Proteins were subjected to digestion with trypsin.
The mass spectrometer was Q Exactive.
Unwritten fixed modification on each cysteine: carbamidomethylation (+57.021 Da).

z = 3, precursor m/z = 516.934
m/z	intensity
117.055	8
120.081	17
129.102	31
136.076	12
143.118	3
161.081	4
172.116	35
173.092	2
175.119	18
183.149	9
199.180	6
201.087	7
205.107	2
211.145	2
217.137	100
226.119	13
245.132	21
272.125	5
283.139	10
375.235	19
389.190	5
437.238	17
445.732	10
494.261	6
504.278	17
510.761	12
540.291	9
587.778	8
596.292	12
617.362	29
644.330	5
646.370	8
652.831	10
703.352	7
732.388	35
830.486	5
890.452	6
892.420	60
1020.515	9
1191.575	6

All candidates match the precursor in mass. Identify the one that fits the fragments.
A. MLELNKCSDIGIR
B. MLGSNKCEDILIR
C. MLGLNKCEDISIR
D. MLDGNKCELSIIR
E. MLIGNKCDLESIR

Result: E, MLIGNKCDLESIR. b and y ions matched: 3 for A, 4 for B, 9 for C, 3 for D and 13 for E.

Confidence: 0.99
Labelled peaks:
y(1): 175.119
y(3): 375.235
y(4): 504.278
y(5): 617.362
y(6): 732.388
y(7): 892.420
y(8): 1020.515
y(8)++: 510.761
y(10): 1191.575
y(10)++: 596.292
y(11)++: 652.831
b(2): 245.132
b(10)++: 587.778
a(2): 217.137